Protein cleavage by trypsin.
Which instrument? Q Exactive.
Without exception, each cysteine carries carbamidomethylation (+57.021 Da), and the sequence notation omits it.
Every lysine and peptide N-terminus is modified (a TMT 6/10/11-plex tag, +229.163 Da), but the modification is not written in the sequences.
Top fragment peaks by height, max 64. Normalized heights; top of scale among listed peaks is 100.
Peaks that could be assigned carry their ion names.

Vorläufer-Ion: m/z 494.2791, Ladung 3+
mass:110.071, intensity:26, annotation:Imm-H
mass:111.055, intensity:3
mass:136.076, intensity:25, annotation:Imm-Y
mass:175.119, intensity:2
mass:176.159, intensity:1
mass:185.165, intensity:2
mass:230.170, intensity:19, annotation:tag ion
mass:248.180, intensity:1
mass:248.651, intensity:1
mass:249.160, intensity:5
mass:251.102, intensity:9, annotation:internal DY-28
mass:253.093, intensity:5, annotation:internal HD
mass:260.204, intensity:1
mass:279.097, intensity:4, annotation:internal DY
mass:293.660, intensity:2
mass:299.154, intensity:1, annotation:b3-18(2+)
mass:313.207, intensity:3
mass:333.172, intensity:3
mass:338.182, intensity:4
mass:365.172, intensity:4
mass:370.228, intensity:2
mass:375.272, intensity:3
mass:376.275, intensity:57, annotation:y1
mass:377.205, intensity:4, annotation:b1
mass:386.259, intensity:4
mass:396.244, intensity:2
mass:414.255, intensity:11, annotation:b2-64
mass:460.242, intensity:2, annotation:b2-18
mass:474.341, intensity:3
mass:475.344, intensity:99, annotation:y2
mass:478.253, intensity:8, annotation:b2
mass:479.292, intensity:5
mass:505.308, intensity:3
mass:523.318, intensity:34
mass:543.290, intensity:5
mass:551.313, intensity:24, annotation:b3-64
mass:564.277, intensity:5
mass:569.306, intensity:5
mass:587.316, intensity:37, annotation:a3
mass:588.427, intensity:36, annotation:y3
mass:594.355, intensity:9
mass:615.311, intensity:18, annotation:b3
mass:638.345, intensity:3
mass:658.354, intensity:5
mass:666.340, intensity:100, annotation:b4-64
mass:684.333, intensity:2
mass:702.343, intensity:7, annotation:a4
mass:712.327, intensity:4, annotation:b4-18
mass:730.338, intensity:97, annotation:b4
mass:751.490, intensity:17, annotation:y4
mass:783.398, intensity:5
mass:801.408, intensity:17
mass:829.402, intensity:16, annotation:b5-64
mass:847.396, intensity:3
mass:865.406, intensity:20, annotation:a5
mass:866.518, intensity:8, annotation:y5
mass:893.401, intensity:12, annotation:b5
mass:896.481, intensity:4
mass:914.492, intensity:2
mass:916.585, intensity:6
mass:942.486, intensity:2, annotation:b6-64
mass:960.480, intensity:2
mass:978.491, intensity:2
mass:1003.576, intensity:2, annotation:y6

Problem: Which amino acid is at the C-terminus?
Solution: Lysine, K.

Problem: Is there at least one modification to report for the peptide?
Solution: Yep: oxidation on M1.

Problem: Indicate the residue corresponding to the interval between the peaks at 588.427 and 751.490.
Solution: For a gap of 163.063, the match is tyrosine (Y), with residue mass 163.063.

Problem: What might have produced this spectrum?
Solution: M[Oxidation]THDYIVK
Estimated confidence: 99%

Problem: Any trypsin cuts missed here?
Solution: It has none.

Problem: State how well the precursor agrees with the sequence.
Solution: The calculated m/z is 494.2793, so the error is -0.4 ppm.

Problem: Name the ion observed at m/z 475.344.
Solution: It is y2 at m/z 475.344: the last 2 residues (VK), charge 1+.